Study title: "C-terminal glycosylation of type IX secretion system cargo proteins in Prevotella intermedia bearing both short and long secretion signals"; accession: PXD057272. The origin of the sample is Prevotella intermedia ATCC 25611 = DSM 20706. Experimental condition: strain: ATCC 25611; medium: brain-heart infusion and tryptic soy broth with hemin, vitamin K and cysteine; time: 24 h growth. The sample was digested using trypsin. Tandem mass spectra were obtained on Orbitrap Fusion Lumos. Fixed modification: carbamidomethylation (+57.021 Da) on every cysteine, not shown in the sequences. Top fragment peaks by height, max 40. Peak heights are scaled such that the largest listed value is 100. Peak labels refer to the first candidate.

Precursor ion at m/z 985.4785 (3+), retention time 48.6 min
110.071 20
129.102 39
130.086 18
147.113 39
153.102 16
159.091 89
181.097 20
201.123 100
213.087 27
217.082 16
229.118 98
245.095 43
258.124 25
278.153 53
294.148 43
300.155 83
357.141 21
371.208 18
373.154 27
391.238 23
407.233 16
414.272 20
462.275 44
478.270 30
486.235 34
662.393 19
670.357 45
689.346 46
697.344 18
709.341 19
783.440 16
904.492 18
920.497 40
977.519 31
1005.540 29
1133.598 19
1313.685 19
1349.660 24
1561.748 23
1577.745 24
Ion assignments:
  147.113 y1+
  278.153 y2+
  391.238 y3+
  462.275 y4+
  662.393 y6+
  904.492 y8+
  1005.540 y9+
  1133.598 y10+
  689.346 y12++
  229.118 b2+
  300.155 b3+
  486.235 b4+
  670.357 b6+
  783.440 b7+
  920.497 b8+
  977.519 b9+
  1577.745 b15+
  129.102 y1-H2O+
  130.086 y1-NH3+
  1313.685 y12-CH4SO+
  201.123 a2+
  213.087 internal-PD
  245.095 internal-PM[Oxidation]
  258.124 internal-AW
  357.141 internal-GSPD
  371.208 internal-LAW
  373.154 internal-PM[Oxidation]Q
  110.071 imm H
  159.091 imm W
Proposed sequence: DLAWIALHGPM[Oxidation]GSPDPM[Oxidation]QTNQSIAIMK
Reliability: 99%
Alternative assignments: -
Molecular formula: C128H204N34O40S3
Calculated mass: 2953.4136 Da
Precursor mass error: +0.0 ppm
Share of listed intensity explained: 82%
Backbone bonds with an ion: 16 of 26
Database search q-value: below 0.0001
Measured neutral mass: 2953.414 Da